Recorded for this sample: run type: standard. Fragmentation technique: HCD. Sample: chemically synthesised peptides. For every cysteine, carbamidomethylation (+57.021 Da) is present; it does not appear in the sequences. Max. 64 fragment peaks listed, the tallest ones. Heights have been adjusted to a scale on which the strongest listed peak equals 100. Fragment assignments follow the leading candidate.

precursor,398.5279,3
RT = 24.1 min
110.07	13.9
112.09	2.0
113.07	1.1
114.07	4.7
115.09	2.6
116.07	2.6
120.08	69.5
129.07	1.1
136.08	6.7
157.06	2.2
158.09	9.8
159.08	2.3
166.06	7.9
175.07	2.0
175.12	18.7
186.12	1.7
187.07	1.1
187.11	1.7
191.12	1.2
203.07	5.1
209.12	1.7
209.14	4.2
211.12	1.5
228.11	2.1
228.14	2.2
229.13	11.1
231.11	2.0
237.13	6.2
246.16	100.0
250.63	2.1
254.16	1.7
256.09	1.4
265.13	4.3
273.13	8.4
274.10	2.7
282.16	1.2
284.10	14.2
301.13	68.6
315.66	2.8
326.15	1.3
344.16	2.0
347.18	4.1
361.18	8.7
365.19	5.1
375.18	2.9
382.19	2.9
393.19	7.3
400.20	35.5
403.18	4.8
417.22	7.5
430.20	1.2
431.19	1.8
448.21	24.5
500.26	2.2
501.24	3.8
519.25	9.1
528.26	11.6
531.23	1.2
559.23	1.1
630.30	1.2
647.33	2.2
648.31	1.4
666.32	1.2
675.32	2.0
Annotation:
- 175.12: y1+ +R
- 246.16: y2+ +A
- 361.18: y3+ +D
- 448.21: y4+ +S
- 519.25: y5+ +A
- 666.32: y6+ +F
- 301.13: b2+ +YH
- 400.20: b3+ +V
- 528.26: b4+ +Q
- 675.32: b5+ +F
- 158.09: y1-NH3+
- 229.13: y2-NH3+
- 344.16: y3-NH3+
- 430.20: y4-H2O+
- 431.19: y4-NH3+
- 501.24: y5-H2O+
- 648.31: y6-H2O+
- 382.19: b3-H2O+
- 273.13: a2+
- 500.26: a4+
- 647.33: a5+
- 159.08: internal-AS
- 175.07: internal-SD-CO
- 187.07: internal-DA
- 203.07: internal-SD
- 209.14: internal-HV-CO
- 228.14: internal-VQ
- 237.13: internal-HV
- 274.10: internal-ASD
- 365.19: internal-HVQ
- 110.07: H immonium
- 112.09: R-NH3 immonium
- 120.08: F immonium
- 136.08: Y immonium
Peptide call: YHVQFASDAR
Conf.: very high, 99%
Mods: none
Calculated monoisotopic mass: 1192.5625 Da
Mass error: -0.5 ppm
Explained intensity: 83%
Backbone bonds with an ion: 8 of 9
Neutral mass: 1192.562 Da
Residues the ladder does not order: Y1-H2